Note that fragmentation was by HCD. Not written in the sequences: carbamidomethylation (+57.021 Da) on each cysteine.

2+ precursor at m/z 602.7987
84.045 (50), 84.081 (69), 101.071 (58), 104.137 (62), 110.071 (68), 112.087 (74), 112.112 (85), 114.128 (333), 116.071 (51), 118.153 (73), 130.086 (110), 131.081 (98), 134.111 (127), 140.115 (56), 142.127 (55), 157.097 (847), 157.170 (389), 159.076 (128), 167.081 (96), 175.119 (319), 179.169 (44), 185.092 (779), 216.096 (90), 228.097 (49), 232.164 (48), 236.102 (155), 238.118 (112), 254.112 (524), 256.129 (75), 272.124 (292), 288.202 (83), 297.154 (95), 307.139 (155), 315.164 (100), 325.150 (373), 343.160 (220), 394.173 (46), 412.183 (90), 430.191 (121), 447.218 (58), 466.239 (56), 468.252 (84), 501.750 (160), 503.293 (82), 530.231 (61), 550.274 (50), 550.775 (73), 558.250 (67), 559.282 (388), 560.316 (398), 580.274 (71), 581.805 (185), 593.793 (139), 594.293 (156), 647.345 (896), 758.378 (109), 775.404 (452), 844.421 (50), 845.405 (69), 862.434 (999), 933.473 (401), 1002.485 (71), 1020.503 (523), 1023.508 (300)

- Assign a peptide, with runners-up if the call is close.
  * SPSASQSGSQLR [99%]

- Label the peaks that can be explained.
  - 862.434: y8
- 647.345: y6
- 157.097: a2
- 185.092: b2
- 254.112: b3-H2O
- 1020.503: y10
- 775.404: y7
- 933.473: y9
- 560.316: y5
- 559.282: y11++
- 325.150: b4-H2O
- 175.119: y1
- 272.124: b3
- 343.160: b4
- 501.750: y10-H2O++
- 594.293: parent-H2O++ isotope
- 593.793: parent-H2O++
- 159.076: internal SA
- 430.191: b5
- 238.118: internal PSA-H2O
- 758.378: y7-NH3
- 315.164: a4
- 131.081: internal SA-CO
- 167.081: b2-H2O
- 412.183: b5-H2O
- 216.096: internal SQ
- 288.202: y2
- 503.293: y4
- 256.129: internal PSA
- 112.087: R-NH3 immonium
- 550.775: y11-NH3++
- 1002.485: y10-H2O
- 845.405: y8-NH3
- 558.250: b6
- 101.071: Q immonium
- 844.421: y8-H2O
- 84.045: Q-NH3 immonium
- 550.274: y11-H2O++

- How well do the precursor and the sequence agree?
  The calculated value is m/z 602.7995, and the resulting error is -1.3 ppm.

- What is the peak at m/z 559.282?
  m/z 559.282: y11++, the last 11 residues (PSASQSGSQLR), charge 2+.

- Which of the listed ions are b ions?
  b2, b3, b4, b5 and b6.

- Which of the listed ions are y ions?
  y1, y2, y4, y5, y6, y7, y8, y9, y10 and y11.